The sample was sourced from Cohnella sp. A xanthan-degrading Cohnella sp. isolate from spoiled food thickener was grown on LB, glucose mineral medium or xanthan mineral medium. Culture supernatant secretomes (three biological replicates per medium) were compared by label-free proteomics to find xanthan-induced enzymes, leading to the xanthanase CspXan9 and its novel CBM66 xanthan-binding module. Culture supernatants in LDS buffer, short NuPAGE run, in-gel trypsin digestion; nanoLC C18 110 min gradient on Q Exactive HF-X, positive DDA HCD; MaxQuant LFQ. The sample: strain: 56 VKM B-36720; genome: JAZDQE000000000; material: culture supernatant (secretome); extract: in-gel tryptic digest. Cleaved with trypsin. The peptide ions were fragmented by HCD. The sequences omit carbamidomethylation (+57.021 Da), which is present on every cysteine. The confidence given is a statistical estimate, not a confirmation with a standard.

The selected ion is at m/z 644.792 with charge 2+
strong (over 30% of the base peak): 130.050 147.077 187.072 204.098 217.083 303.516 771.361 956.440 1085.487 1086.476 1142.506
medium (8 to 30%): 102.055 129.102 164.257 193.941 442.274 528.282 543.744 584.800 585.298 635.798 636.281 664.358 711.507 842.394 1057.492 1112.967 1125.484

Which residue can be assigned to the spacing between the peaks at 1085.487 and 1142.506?
The observed gap, 57.019, agrees with the residue mass of glycine (G), 57.021.

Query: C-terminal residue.
Q, glutamine.

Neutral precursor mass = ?
The expression (m/z − 1.00728) × 2 evaluates to 1287.569 Da.

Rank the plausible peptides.
REELGGEANEGQ - 0.99

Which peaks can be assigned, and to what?
102.06 immonium E
130.05 y1-17
147.08 y1
187.07 y2-17
204.10 y2
528.28 b4
585.30 b5
636.28 precursor-17(2+)
771.36 b7
842.39 b8
956.44 b9
1057.49 a10
1085.49 b10
1125.48 b11-17
1142.51 b11